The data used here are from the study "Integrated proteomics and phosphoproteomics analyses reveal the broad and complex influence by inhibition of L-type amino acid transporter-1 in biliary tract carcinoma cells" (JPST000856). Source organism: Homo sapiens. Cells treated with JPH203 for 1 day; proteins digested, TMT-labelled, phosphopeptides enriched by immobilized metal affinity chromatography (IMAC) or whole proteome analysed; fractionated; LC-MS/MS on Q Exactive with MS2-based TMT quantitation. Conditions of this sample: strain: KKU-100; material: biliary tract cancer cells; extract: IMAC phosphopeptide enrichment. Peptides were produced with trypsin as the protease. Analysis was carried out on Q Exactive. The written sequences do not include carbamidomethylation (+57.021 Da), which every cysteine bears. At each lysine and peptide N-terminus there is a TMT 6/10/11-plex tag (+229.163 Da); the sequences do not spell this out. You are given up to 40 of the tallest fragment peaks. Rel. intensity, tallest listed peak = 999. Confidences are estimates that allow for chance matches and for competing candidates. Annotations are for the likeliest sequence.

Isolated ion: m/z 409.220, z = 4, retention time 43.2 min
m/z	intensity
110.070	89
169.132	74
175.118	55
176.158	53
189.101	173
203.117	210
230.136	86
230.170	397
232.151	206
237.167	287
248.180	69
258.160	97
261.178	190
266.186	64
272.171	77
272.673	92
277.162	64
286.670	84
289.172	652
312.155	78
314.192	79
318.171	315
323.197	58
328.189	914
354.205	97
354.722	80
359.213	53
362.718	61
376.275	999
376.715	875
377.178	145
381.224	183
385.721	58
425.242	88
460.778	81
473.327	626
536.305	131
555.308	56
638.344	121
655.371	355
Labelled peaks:
230.170,cleaved tag
237.167,y2(2+)
258.160,b2(2+)
286.670,b3(2+)
312.155,int(PVD)
328.189,b4-98(2+)
359.213,b1
376.275,y1
376.715,b5-98(2+)
377.178,b4(2+)
425.242,b6-98(2+)
473.327,y2
555.308,b3-17
655.371,b4-98
Peptide call: ERGT[Phospho]PPVDPK (very likely, 90%)
Theoretical neutral mass: 1632.8642 Da
Intensity explained: 60%
Cleavages seen: 6 of 9
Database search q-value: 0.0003
Protein: Protein PRRC2A (PRRC2A, P48634)
Position in protein: 779-788
Residues the ladder does not order: P5-D8